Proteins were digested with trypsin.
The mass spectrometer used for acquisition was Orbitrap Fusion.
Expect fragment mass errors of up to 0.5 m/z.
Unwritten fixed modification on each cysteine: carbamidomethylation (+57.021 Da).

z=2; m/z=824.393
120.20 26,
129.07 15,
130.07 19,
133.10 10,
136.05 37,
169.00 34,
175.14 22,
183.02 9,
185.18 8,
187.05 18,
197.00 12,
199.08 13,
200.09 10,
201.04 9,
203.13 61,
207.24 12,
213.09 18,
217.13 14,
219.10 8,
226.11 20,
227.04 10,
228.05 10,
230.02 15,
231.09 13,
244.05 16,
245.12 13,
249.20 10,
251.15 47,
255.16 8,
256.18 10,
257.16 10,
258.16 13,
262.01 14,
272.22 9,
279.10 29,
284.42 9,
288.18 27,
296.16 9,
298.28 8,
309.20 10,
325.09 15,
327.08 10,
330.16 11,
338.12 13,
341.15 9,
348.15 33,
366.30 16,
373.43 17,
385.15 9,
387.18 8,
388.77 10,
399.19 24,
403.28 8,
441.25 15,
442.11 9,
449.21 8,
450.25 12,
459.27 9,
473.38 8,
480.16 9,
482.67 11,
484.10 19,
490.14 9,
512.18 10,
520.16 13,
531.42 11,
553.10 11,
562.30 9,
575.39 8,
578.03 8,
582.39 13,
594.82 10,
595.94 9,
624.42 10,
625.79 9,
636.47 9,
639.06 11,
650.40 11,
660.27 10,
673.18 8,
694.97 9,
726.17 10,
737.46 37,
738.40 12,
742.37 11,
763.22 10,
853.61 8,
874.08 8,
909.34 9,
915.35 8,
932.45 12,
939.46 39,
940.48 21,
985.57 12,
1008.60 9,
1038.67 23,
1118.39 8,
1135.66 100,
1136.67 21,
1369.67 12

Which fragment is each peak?
y1 175.14; y5 624.42; y6 737.46; y8 939.46; y9 1038.67; y10 1135.66; y12 1369.67; b2 279.10; b3 366.30; y10-NH3 1118.39; b3-H2O 348.15; a2 251.15; a5 582.39; y2 or a3 338.12; imm Y 136.05; y6 13C 738.40; y8 13C 940.48; y10 13C 1136.67

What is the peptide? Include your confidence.
FMSFPVSDISQAYR - high, 99%

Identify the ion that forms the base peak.
m/z 1135.66 is due to y10, that is, the last 10 residues (PVSDISQAYR), charge 1+.

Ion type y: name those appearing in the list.
y1, y5, y6, y8, y9, y10 and y12.

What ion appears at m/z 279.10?
The peak at m/z 279.10 belongs to b2, i.e. the first 2 residues (FM), charge 1+.

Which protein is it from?
Capping protein, Arp2/3 and myosin-I linker protein 3 (Carmil3, Q5XHY1), residues 629 to 642.